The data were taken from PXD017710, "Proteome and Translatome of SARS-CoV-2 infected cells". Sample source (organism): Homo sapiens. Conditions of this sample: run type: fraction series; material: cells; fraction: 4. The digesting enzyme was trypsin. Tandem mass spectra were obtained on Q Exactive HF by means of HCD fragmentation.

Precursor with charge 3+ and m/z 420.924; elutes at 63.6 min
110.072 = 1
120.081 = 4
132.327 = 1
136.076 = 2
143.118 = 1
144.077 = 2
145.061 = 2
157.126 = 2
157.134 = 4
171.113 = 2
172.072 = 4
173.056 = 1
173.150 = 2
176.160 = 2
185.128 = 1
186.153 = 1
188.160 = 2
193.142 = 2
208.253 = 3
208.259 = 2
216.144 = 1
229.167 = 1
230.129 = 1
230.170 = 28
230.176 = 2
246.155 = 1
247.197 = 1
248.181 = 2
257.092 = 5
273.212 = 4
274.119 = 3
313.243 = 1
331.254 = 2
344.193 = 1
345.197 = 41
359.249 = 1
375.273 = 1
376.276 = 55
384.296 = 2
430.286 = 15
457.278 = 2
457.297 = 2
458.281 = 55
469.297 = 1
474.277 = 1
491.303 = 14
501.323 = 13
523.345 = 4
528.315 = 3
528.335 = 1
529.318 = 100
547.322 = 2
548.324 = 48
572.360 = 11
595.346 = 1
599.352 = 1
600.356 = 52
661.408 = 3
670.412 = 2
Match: [TMT6plex]-DLAALGDK[TMT6plex]
Conf.: 0.99
Other candidates: none close
Modifications: a TMT 6/10/11-plex tag on the N-terminus and a TMT 6/10/11-plex tag on K8
Chemical formula: C50[13C]8H99N11[15N]2O17
Intensity explained: 85%
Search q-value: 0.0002
Taxon: Homo sapiens
Observed mass: 1259.750 Da
Order not shown by the fragments: none
Ion assignments:
mz,ion
376.276,y1+
491.303,y2+
246.155,y2++
548.324,y3+
661.408,y4+
345.197,b1+
458.281,b2+
529.318,b3+
600.356,b4+
359.249,y1-NH3+
474.277,y2-NH3+
430.286,a2+
501.323,a3+
572.360,a4+
143.118,int LG-CO
145.061,int GD-CO
157.134,int LA-CO
171.113,int LG
173.056,int GD
185.128,int LA
230.170,tag ion